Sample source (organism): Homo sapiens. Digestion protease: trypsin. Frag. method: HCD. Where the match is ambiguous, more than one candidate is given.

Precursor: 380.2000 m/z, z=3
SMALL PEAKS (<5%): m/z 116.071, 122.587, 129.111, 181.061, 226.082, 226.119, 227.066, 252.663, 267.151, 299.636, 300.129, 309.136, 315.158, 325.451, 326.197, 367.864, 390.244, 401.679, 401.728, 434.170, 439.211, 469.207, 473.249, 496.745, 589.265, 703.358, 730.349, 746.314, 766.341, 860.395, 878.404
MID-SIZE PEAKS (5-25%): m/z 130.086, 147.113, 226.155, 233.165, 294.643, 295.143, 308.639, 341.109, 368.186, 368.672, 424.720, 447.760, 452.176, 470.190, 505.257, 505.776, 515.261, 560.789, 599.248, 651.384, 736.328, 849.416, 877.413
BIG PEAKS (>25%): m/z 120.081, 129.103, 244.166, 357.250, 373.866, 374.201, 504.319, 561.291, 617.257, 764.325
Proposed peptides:
#1 QDDKFFLPK picked at isotope +1 (0.65)
#2 Q[Deamidated]DDKFFLPK (0.25)
The 1 Da shift has two readings: isotope or deamidation.
Observed mass: 1137.578 Da (M+1 peak)
Ion assignments (first sequence):
147.113,y1 +K
244.166,y2 +P
122.587,y2^2
357.250,y3 +L
504.319,y4 +F
252.663,y4^2
651.384,y5 +F
326.197,y5^2
390.244,y6^2 +K
447.760,y7^2 +D
129.103,y1-H2O
130.086,y1-NH3
226.155,y2-H2O
226.082,b2-H2O
227.066,b2-NH3
341.109,b3-H2O
469.207,b4-H2O
470.190,b4-NH3
617.257,b5-NH3
308.639,b5-H2O^2
309.136,b5-NH3^2
764.325,b6-NH3
877.413,b7-NH3
439.211,b7-NH3^2
373.866,precursor-H2O^3
267.151,int(FF-CO)
295.143,int(FF)
120.081,imm. F
374.201,precursor-H2O^3 isotope